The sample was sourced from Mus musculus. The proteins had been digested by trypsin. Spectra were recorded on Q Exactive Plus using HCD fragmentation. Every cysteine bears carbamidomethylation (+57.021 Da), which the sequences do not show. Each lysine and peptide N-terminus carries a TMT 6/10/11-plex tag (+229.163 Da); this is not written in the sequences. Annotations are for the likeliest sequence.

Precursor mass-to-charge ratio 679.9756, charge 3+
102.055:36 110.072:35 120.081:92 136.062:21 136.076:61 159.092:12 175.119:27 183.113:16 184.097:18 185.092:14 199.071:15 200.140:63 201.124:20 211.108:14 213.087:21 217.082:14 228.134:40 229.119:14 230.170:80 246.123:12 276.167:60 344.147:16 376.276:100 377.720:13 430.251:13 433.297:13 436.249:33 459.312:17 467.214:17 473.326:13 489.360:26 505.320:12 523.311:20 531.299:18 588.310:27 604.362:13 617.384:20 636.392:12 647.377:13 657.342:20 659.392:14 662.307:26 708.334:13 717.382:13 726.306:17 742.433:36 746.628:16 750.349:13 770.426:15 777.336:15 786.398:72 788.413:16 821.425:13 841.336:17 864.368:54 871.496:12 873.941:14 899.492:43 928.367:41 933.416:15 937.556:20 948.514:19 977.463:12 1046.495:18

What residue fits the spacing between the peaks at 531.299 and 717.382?
Peak-to-peak difference 186.083; matches tryptophan (W), residue mass 186.079.

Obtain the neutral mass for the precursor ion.
Result 2036.905 Da; calc: (m/z − 1.00728) × 3.

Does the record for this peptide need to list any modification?
Yes. What should be reported: phosphorylation on S5 and oxidation on M12.

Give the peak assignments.
E immonium at 102.055; W immonium at 159.092; y1 at 175.119; cleaved tag at 230.170; y2 at 276.167; b2 at 430.251; b3 at 531.299; y6-CH4SO at 662.307; b4 at 717.382; y6 at 726.306; y7-CH4SO at 777.336; b5-H3PO4 at 786.398; y7 at 841.336; y8-CH4SO at 864.368; b6-H3PO4 at 899.492; y8 at 928.367

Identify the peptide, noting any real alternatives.
AETWS(+79.97)LLSDSTM(+15.99)DTR - 0.99

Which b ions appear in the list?
b2, b3 and b4.

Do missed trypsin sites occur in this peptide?
There are none.

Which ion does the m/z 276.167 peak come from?
Identity of m/z 276.167: y2 - the last 2 residues (TR), charge 1+.